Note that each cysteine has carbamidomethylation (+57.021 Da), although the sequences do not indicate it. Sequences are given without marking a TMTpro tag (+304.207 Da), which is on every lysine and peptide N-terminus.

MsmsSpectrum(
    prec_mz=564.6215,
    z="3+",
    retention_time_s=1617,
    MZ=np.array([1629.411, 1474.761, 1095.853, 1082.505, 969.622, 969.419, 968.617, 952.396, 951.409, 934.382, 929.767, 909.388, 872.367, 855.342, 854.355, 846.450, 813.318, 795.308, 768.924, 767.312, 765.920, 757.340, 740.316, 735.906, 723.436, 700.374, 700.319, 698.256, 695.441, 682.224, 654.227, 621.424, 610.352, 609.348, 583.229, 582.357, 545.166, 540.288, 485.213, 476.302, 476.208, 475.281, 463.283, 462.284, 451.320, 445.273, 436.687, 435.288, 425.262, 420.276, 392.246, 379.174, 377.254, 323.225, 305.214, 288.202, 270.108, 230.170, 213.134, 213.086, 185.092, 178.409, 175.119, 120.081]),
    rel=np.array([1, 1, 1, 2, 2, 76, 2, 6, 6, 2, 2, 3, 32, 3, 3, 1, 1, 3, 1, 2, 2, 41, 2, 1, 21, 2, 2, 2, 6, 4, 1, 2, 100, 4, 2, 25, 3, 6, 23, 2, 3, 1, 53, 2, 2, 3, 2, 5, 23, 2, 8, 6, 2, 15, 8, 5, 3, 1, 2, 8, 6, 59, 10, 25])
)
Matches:
1) SAFLPDGCDHLR (0.99)
PTMs: only the fixed ones; Elemental formula: C67[13C]7H115N19[15N]2O22S; Calculated mass: 1690.8422 Da; Mass error: +0.3 ppm; Backbone bonds with an ion: 11 of 11; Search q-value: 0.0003; Source protein: Gem-associated protein 5 (GEMIN5, Q8TEQ6); Taxon: Homo sapiens; Cleavage: one end was not made by the enzyme; Order taken from the database: none
Annotation:
175.119,y(1) +R
288.202,y(2) +L
425.262,y(3) +H
213.134,y(3)^2
540.288,y(4) +D
700.319,y(5) +C
757.340,y(6) +G
379.174,y(6)^2
872.367,y(7) +D
436.687,y(7)^2
969.419,y(8) +P
485.213,y(8)^2
1082.505,y(9) +L
392.246,b(1) +S
463.283,b(2) +A
610.352,b(3) +F
723.436,b(4) +L
740.316,y(6)-NH3
854.355,y(7)-H2O
855.342,y(7)-NH3
951.409,y(8)-H2O
952.396,y(8)-NH3
476.208,y(8)-H2O^2
445.273,b(2)-H2O
435.288,a(2)
582.357,a(3)
695.441,a(4)
185.092,int. PD-CO
213.086,int. PD
270.108,int. PDG
545.166,int. PDGCD
682.224,int. PDGCDH
120.081,immonium F
305.214,whole tag

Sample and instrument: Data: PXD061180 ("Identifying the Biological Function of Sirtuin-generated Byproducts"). The material is from Homo sapiens. Recorded for this sample: strain: HCT116; material: cell lysate; extract: soluble fraction after 48-58 °C heat gradient; multiplexed treatments: water control, O-acetyl-ADP-ribose, ADP-ribose, nicotinamide, NAD, AMP (1 mM each). The proteins underwent trypsin digestion. Mass spectrometer Orbitrap Fusion Lumos, fragmentation HCD.